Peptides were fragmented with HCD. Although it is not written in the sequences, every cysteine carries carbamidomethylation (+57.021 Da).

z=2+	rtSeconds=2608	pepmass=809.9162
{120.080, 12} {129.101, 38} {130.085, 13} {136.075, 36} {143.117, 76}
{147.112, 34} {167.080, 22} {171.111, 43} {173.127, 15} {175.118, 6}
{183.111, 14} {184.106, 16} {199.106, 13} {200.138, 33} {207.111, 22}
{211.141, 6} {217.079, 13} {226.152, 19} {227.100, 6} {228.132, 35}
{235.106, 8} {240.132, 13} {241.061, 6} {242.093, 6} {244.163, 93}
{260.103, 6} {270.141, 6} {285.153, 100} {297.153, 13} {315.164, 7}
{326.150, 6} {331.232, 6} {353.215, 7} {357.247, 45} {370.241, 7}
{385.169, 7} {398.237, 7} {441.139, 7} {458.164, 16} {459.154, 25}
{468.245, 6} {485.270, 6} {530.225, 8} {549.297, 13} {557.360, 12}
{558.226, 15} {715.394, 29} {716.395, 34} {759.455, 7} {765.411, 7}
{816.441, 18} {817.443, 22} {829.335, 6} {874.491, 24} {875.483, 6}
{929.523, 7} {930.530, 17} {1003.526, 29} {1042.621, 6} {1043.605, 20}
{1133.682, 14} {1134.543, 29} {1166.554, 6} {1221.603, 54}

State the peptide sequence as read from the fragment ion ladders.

Given a precursor m/z of 809.9162 and a charge of 2+, the neutral mass equals 1617.818 Da.

y series, read from the C-terminus, starting from water plus a proton (19.018):
y1 147.112: +128.094 = K
y2 244.163: +97.051 = P
y3 357.247: +113.084 = L/I
y5 557.360: +200.113 = maybe L/I + S, or T + V; order not shown
y7 759.455: +202.095 = maybe A + M, or T + T; order not shown
y8 874.491: +115.036 = D
y9 1003.526: +129.035 = E
y11 1221.603: +218.077 = maybe A + M(+15.99), or M + S; order not shown
Mass difference, last y ion to MH+: 397.22 = a stretch of undetermined residues

We read the b series from the N-terminus, starting from a proton (1.007):
b2 171.111: +170.104 = maybe A + V, or G + L/I; order not shown
b3 285.153: +114.042 = N
b4 398.237: +113.084 = L/I
b5 485.270: +87.033 = S

The complement of y 1003.526 lies 131.04 from b 485.270: M

So far the sequence reads [170.104]NLSMED[202.095][200.113]LPK, with masses in place of the unread parts. L is written for L/I.

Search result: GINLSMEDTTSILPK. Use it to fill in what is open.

GI accounts for the 170.104 gap (calc. 170.106).
TT accounts for the 202.095 gap (calc. 202.095).
SI accounts for the 200.113 gap (calc. 200.116).
Peptide mass: 1617.828 Da (calculated).

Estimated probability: 0.99
Peak annotations: 129.101 y_1-18, 130.085 y_1-17, 143.117 a_2, 147.112 y_1, 171.111 b_2, 200.138 internal-IN-28, 211.141 internal-LP, 217.079 internal-DT, 226.152 y_2-18, 228.132 internal-IN, 244.163 y_2, 285.153 b_3, 297.153 internal-NLS-18, 315.164 internal-NLS, 357.247 y_3, 370.241 a_4, 398.237 b_4, 468.245 b_5-17, 485.270 b_5, 557.360 y_5, 759.455 y_7, 874.491 y_8, 1003.526 y_9, 1221.603 y_11